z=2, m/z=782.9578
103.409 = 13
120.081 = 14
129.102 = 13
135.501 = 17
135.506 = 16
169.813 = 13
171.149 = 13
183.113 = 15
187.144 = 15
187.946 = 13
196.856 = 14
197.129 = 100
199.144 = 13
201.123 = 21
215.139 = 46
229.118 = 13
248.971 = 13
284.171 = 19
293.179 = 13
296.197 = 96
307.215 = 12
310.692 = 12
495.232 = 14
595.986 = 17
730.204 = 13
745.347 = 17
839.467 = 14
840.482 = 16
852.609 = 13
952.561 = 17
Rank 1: ITVVEALTLLNNHK (probable, 90%)
Formula: C70H121N19O21
Precursor mass error: +1.7 ppm
Matched intensity: 65%
Backbone bonds with an ion: 4 of 13
Species: Mus musculus
Observed mass: 1563.901 Da
Order taken from the database: I1-T2, V3-A6, T8-N12, H13-K14
Annotation: y1-18 at 129.102 | int VV-28 at 171.149 | int TV-18 at 183.113 | a2 at 187.144 | b2-18 at 197.129 | int VV at 199.144 | int TV at 201.123 | b2 at 215.139 | int VE at 229.118 | y2 at 284.171 | b3-18 at 296.197 | y4-17 at 495.232 | y7 at 839.467 | y8 at 952.561

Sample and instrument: The sample under study is from Mus musculus. Sample conditions: fraction: SAX fraction pH 3. Protease: trypsin. Fragmentation mode: HCD.